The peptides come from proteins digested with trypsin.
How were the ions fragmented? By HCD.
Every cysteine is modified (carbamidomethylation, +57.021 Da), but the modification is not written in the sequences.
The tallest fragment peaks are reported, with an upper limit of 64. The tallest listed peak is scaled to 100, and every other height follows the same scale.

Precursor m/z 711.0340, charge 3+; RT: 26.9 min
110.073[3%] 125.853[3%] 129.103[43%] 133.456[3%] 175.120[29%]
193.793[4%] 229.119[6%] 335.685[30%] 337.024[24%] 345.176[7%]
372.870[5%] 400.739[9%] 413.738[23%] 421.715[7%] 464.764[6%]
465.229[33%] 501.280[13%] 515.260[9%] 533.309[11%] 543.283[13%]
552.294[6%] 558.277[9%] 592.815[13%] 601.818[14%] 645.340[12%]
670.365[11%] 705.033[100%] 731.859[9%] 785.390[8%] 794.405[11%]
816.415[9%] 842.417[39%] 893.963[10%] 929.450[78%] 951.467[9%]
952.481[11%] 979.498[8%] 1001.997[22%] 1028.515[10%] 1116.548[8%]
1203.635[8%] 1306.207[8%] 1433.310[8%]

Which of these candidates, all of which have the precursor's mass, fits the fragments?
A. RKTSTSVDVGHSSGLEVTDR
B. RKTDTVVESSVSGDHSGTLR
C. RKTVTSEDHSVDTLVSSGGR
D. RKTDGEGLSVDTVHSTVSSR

B. Ion types: b and y; matched: 1 for A, 16 for B, 2 for C and 3 for D.

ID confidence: 0.98
Peaks accounted for: precursor-H2O+++ = 705.033, y9 = 929.450, y8 = 842.417, y9++ = 465.229, y6++ = 335.685, y1 = 175.120, b11++ = 601.818, b11-H2O++ = 592.815, b4 = 501.280, b10-H2O++ = 543.283, b12++ = 645.340, y5 = 533.309, y6 = 670.365, y10 = 1028.515, y11++ = 558.277, b7++ = 400.739, y7 = 785.390, int. KTD = 345.176, y8++ = 421.715, int. VE = 229.119, b10++ = 552.294, immonium H = 110.073